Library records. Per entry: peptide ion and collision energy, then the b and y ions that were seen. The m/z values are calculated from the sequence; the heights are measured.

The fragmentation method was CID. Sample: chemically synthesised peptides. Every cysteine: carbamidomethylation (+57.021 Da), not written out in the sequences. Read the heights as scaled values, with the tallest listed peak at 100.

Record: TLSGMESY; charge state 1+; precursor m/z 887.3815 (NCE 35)
269.11 2 y2+
302.17 1 b3+
359.19 8 b4+
398.16 8 y3+
490.23 23 b5+
529.20 7 y4+
586.22 12 y5+
619.28 63 b6+
673.25 100 y6+
706.31 64 b7+
786.33 2 y7+

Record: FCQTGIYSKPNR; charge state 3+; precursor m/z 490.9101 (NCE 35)
308.11 19 b2+
382.71 3 y6++
386.21 7 y3+
436.16 5 b3+
439.25 1 y7++
467.76 9 y8++
514.31 1 y4+
518.28 14 y9++
537.21 1 b4+
582.31 100 y10++
601.34 3 y5+
662.33 30 y11++
707.32 3 b6+
764.40 2 y6+

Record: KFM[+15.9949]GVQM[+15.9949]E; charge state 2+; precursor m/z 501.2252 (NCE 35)
148.06 4 y1+
276.17 6 b2+
295.10 46 y2+
354.18 4 b6++
423.21 91 b3+
427.70 48 b7++
480.23 4 b4+
522.22 3 y4+
579.30 100 b5+
707.35 61 b6+
726.28 8 y6+
854.39 26 b7+

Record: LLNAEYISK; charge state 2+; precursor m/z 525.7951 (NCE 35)
227.18 27 b2+
234.14 5 y2+
341.22 8 b3+
347.23 3 y3+
412.26 10 b4+
469.25 3 y8++
510.29 8 y4+
541.30 2 b5+
639.33 13 y5+
704.36 2 b6+
710.37 20 y6+
817.45 3 b7+
824.41 100 y7+
904.48 1 b8+
937.50 5 y8+

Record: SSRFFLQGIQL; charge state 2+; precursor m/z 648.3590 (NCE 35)
260.16 10 y2+
331.17 2 b3+
430.27 4 y4+
462.24 3 b8++
478.24 1 b4+
518.78 16 b9++
558.32 8 y5+
561.33 2 y9++
582.81 100 b10++
604.84 2 y10++
625.31 11 b5+
671.41 3 y6+
738.39 12 b6+
818.48 1 y7+
866.45 21 b7+
923.47 5 b8+
965.55 2 y8+
1036.56 45 b9+
1164.62 2 b10+

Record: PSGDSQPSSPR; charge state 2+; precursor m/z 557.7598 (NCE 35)
185.09 2 b2+
242.11 5 b3+
272.17 3 y2+
336.18 2 y6++
357.14 16 b4+
359.20 7 y3+
379.69 2 y7++
437.21 3 y8++
444.17 5 b5+
446.24 4 y4+
465.72 3 y9++
509.23 35 y10++
543.29 100 y5+
572.23 11 b6+
669.28 3 b7+
671.35 14 y6+
756.32 5 b8+
758.38 23 y7+
873.41 11 y8+
930.43 10 y9+
940.40 5 b10+
1017.46 2 y10+